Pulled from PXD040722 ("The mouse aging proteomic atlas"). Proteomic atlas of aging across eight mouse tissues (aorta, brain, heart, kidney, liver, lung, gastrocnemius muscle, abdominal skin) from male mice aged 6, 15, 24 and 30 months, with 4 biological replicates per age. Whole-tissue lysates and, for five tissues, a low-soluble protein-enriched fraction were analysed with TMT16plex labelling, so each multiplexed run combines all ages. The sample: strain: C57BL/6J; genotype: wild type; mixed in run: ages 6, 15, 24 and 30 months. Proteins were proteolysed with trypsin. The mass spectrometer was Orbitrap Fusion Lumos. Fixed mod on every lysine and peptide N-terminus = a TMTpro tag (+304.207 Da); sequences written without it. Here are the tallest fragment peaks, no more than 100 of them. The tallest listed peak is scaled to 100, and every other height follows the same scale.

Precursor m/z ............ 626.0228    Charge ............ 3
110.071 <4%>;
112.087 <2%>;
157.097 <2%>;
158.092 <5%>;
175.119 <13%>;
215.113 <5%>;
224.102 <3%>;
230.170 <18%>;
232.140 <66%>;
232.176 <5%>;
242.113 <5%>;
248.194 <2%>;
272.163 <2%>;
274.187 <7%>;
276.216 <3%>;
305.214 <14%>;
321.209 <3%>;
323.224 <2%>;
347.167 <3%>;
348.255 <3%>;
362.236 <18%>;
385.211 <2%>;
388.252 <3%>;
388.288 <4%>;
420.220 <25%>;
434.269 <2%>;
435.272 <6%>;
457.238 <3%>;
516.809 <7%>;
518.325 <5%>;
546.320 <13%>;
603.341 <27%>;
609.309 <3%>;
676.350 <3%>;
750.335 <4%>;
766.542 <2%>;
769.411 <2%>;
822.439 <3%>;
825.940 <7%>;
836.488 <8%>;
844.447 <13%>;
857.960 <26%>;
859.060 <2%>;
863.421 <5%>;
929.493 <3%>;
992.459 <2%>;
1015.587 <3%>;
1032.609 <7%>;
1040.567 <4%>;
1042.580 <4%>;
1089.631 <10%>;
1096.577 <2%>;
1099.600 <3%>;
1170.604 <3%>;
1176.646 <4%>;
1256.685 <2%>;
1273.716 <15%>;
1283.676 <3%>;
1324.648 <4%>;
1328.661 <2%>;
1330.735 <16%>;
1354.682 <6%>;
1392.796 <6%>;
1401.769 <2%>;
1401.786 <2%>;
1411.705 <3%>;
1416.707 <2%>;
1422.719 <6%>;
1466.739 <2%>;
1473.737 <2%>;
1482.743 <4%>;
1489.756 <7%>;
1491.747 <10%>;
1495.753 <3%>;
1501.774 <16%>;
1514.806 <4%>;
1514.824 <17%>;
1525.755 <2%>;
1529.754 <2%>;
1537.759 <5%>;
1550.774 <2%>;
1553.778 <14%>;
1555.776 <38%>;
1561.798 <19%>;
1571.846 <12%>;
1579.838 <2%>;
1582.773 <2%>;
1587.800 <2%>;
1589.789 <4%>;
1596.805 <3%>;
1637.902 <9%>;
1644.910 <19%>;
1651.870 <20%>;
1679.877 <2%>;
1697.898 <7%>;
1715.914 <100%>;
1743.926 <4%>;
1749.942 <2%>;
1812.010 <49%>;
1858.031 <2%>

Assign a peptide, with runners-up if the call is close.
1. GP[+15.9949]AGPSGPVGKDGR [90%]

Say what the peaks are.
- y1, 175.119
- y2, 232.140
- y3, 347.167
- y5, 836.488
- y7, 1032.609
- y7(2+), 516.809
- y8, 1089.631
- y10, 1273.716
- y11, 1330.735
- y12, 1401.769
- y13, 1514.824
- b1, 362.236
- b3, 546.320
- b4, 603.341
- b7, 844.447
- b9, 1040.567
- b12, 1644.910
- y1-17, 158.092
- y2-17, 215.113
- y7-17, 1015.587
- y10-17, 1256.685
- b6-18, 769.411
- a3, 518.325
- P[+15.9949]AG internal, 242.113
- imm(R-17), 112.087
- whole tag, 305.214

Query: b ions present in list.
b1, b3, b4, b7, b9 and b12.